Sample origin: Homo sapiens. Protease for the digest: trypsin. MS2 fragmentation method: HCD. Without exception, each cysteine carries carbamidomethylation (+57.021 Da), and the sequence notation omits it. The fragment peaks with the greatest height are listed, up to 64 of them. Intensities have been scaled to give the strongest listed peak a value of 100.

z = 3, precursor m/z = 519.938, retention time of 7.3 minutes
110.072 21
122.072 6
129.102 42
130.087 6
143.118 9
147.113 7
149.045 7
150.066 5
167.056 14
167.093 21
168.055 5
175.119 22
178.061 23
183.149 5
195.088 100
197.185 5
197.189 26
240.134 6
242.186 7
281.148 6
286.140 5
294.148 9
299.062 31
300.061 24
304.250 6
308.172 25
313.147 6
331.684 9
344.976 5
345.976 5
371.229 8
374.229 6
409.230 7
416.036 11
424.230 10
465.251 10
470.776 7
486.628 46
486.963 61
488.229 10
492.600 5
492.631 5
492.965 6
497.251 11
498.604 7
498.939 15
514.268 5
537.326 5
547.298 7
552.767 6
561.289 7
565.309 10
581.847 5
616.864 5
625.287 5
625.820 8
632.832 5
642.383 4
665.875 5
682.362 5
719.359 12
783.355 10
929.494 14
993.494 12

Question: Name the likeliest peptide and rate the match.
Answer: GHIKEPLGTHGHM[Oxidation]K [firm]

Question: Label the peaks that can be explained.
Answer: {"y1": 147.113, "y2": 294.148, "y4": 488.229, "y5": 625.287, "y5^2": 313.147, "y7": 783.355, "y9": 993.494, "y9^2": 497.251, "y11^2": 625.820, "y12^2": 682.362, "b2": 195.088, "b3": 308.172, "b5": 565.309, "b6^2": 331.684, "b12^2": 632.832, "y1-18": 129.102, "y1-17": 130.087, "y4-64": 424.230, "y5-64": 561.289, "y5-64^2": 281.148, "y7-64": 719.359, "y9-64": 929.494, "y9-64^2": 465.251, "y10-18^2": 552.767, "b5-18": 547.298, "a2": 167.093, "precursor-64^3": 498.604, "int(IKE)": 371.229, "imm H": 110.072}

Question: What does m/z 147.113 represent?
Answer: Ion y1 is the peak at m/z 147.113: the last residue (K), charge 1+.